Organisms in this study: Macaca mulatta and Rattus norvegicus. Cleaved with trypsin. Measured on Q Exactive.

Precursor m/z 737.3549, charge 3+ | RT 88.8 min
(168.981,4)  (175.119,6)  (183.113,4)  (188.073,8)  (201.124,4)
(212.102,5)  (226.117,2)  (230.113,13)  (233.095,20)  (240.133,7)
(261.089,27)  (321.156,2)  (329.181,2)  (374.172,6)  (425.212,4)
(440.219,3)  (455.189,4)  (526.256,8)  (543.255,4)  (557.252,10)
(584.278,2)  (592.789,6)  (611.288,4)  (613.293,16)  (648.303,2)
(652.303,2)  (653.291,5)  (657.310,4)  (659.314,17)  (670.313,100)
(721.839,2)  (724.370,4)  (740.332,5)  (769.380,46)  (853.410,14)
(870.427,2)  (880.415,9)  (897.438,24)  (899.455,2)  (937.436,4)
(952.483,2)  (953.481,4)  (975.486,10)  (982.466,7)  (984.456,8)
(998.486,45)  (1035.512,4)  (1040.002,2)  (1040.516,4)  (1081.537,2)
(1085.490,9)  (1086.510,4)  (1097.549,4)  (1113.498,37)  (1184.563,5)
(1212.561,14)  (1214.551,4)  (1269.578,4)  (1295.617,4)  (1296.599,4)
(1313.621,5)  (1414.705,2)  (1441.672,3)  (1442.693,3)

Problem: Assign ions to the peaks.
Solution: 175.119 y(1), 425.212 y(3), 526.256 y(4), 613.293 y(5), 670.313 y(6), 769.380 y(7), 897.438 y(8), 998.486 y(9), 1097.549 y(10), 975.486 y(18)^2+, 1040.002 y(19)^2+, 261.089 b(2), 374.172 b(3), 659.314 b(5), 984.456 b(9), 1113.498 b(10), 557.252 b(10)^2+, 1212.561 b(11), 1313.621 b(12), 657.310 b(12)^2+, 1441.672 b(13), 321.156 y(2)-17, 652.303 y(6)-18, 653.291 y(6)-17, 880.415 y(8)-17, 440.219 y(8)-18^2+, 1295.617 b(12)-18, 1296.599 b(12)-17, 648.303 b(12)-18^2+, 233.095 a(2), 1184.563 a(11), 183.113 int(VT-18), 201.124 int(VT), 212.102 int(PGG), 230.113 int(TQ), 329.181 int(VTQ), 455.189 int(PGGNE)

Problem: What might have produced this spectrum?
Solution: {"MELERPGGNEVTQVGSTSYR": "secure, 99%"}

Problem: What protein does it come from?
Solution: Fibrinogen alpha chain (EGK_16176, G7MS63, Macaca mulatta), residues 217 to 236; number of other genes with the same peptide: 2.